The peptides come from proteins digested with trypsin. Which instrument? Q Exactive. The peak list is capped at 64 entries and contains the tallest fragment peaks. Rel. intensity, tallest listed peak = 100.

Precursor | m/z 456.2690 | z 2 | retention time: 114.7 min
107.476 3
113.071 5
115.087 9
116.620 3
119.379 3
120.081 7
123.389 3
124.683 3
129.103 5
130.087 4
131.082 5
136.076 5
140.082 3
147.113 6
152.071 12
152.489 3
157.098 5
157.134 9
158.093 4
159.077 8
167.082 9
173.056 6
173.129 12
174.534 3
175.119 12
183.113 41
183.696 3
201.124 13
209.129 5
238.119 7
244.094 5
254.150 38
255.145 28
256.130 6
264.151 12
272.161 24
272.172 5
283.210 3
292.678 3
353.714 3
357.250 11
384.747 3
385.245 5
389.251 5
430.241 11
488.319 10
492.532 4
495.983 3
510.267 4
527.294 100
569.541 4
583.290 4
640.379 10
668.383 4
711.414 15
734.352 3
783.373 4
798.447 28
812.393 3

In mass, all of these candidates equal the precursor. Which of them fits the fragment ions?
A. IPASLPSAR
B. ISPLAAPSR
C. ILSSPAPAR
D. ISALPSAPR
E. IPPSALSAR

Best fit: D
Ion matches (b and y): 3 for A, 5 for B, 2 for C, 10 for D and 2 for E.

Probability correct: 0.99
Labelled peaks: 175.119 [y(1)]; 272.172 [y(2)]; 430.241 [y(4)]; 527.294 [y(5)]; 264.151 [y(5) 2+]; 711.414 [y(7)]; 798.447 [y(8)]; 201.124 [b(2)]; 272.161 [b(3)]; 385.245 [b(4)]; 158.093 [y(1)-NH3]; 255.145 [y(2)-NH3]; 510.267 [y(5)-NH3]; 183.113 [b(2)-H2O]; 254.150 [b(3)-H2O]; 173.129 [a(2)]; 357.250 [a(4)]; 131.082 [int SA-CO]; 159.077 [int SA]; 238.119 [int PSA-H2O]; 256.130 [int PSA]